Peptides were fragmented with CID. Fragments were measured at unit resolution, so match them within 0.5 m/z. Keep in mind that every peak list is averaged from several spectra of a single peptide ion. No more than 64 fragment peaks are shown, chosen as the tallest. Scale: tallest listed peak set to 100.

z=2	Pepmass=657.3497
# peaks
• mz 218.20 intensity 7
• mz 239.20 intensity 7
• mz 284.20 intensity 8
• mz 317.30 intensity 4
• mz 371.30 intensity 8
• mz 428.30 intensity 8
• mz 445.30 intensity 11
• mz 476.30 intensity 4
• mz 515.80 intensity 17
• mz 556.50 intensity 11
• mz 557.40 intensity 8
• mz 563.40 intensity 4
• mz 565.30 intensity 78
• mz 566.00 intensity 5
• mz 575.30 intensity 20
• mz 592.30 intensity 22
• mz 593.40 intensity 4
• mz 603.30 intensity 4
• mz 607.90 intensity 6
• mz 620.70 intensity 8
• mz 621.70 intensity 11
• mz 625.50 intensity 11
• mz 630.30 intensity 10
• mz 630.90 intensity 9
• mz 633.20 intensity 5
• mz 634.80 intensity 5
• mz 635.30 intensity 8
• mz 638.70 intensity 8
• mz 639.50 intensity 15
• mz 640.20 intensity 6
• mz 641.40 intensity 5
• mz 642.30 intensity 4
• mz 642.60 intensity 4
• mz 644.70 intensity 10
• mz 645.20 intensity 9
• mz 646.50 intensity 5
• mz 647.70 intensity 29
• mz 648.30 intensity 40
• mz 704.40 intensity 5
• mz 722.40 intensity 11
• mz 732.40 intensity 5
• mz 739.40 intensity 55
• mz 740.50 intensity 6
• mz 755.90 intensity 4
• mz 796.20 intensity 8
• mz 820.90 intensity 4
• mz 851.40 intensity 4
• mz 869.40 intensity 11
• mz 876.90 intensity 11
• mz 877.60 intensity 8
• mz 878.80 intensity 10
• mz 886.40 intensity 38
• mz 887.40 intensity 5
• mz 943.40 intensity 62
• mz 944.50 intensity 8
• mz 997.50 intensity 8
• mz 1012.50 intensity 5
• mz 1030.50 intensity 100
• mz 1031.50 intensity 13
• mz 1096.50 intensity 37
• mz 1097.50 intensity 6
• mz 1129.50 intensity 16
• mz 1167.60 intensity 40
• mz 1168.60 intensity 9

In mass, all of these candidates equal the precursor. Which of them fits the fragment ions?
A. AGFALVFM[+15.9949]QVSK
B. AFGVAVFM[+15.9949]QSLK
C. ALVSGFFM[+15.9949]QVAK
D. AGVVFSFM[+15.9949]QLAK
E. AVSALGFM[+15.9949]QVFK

Answer: C

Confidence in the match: 0.99
Fragment ions:
  1030.50 y9
  565.30 y10^2+
  943.40 y8
  739.40 y6
  1167.60 b11
  648.30 precursor-H2O^2+
  886.40 y7
  1096.50 b10
  592.30 y5
  575.30 b6
  515.80 y9^2+
  1129.50 y10
  1031.50 y9 iso1
  556.50 y10-H2O^2+
  869.40 b8
  445.30 y4
  722.40 b7
  1168.60 b11 iso1
  428.30 b5
  997.50 b9
  944.50 y8 iso1
  284.20 b3
  371.30 b4
  218.20 y2
  1097.50 b10 iso1
  740.50 y6 iso1
  1012.50 y9-H2O
  704.40 b7-H2O
  887.40 y7 iso1
  851.40 b8-H2O
  317.30 y3
  593.40 y5 iso1